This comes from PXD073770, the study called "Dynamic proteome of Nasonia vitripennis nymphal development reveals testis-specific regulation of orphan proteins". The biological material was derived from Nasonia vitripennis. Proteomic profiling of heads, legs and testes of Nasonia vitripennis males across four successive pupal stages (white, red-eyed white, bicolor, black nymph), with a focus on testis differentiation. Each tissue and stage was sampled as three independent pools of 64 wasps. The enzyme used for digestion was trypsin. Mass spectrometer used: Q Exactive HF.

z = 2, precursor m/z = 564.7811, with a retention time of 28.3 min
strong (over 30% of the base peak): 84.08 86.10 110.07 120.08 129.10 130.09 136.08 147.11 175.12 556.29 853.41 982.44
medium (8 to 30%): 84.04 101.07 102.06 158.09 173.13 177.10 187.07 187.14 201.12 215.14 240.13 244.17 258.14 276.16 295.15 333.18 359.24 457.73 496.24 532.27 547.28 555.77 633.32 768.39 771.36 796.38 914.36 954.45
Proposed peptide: RMLMTYGEK
Probability correct: 99%
Runners-up: none close
PTMs: none | Elemental formula: C48H81N13O14S2 | Calculated monoisotopic mass: 1127.5467 Da | Explained intensity: 62% | Bonds covered: 5 of 8 | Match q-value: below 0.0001 | Source protein: EF-hand domain-containing protein (100115182, K7IPE2) | Position in protein: 170-178 | Organism: Nasonia vitripennis | Measured neutral mass: 1127.548 Da | Residues whose order the peaks leave open: R1-M4
Peaks accounted for:
m/z 147.11: y1
m/z 276.16: y2
m/z 333.18: y3
m/z 496.24: y4
m/z 532.27: b4
m/z 633.32: b5
m/z 796.38: b6
m/z 853.41: b7
m/z 982.44: b8
m/z 129.10: y1-H2O
m/z 130.09: y1-NH3
m/z 258.14: y2-H2O
m/z 768.39: a6
m/z 954.45: a8
m/z 555.77: precursor-H2O 2+
m/z 187.07: GE internal
m/z 84.04: immonium E-H2O
m/z 84.08: immonium K-NH3
m/z 86.10: immonium L/I
m/z 102.06: immonium E
m/z 136.08: immonium Y